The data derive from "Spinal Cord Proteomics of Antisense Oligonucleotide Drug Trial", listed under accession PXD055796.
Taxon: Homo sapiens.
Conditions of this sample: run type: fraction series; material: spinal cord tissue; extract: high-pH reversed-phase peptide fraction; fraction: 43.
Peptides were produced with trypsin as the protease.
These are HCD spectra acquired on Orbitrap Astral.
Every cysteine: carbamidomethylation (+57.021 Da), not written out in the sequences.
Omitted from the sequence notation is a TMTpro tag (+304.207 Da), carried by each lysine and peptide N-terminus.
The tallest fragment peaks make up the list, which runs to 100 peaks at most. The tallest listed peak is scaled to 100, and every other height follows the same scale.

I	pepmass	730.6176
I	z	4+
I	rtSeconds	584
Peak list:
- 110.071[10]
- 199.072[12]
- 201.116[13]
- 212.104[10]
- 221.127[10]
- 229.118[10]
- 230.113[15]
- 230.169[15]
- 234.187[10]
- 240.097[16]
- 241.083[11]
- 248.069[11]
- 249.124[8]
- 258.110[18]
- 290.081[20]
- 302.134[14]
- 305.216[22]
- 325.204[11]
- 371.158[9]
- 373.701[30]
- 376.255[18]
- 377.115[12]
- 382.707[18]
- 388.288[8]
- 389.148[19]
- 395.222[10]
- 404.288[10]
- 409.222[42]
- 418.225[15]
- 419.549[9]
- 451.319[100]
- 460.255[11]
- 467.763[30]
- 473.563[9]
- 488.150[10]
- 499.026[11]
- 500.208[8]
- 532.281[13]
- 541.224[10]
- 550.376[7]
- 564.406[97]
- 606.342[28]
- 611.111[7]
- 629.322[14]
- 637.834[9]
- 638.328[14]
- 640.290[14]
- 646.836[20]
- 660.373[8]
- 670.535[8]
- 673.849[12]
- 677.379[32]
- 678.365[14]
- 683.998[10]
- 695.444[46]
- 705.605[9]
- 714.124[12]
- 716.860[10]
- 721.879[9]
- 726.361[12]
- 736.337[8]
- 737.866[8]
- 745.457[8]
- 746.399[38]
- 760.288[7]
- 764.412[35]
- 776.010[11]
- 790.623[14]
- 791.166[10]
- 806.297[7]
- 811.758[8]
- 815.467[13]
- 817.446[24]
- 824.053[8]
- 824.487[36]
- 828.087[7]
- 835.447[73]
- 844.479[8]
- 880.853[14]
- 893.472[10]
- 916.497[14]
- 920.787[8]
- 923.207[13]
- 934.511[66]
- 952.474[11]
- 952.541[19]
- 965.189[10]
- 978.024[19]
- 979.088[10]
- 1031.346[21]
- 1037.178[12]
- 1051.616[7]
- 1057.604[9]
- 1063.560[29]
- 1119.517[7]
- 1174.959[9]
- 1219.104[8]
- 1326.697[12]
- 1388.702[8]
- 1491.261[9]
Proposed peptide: ATEASAVEQTAESCEVQEMLK
Match confidence: 99%
Modifications: only the fixed ones
Calculated monoisotopic mass: 2918.4498 Da
Mass error: -2.9 ppm
Intensity explained: 50%
Bonds covered: 13 of 20
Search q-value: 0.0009
Taxon: Homo sapiens
Precursor neutral mass: 2918.441 Da
Peaks accounted for: 212.10 internal-QT-H2O, 229.12 internal-VE, 230.11 internal-QT, 240.10 internal-EQ-H2O, 248.07 internal-SC, 258.11 internal-EQ, 290.08 internal-CE, 302.13 internal-TEA, 305.22 intact tag, 376.26 b(1), 377.12 internal-ESC, 389.15 internal-CEV, 451.32 y(1), 564.41 y(2), 606.34 b(3), 677.38 b(4), 695.44 y(3), 726.36 precursor-NH3^4, 746.40 b(5)-H2O, 764.41 b(5), 817.45 b(6)-H2O, 824.49 y(4), 835.45 b(6), 916.50 b(7)-H2O, 934.51 b(7), 952.54 y(5), 1051.62 y(6), 1063.56 b(8)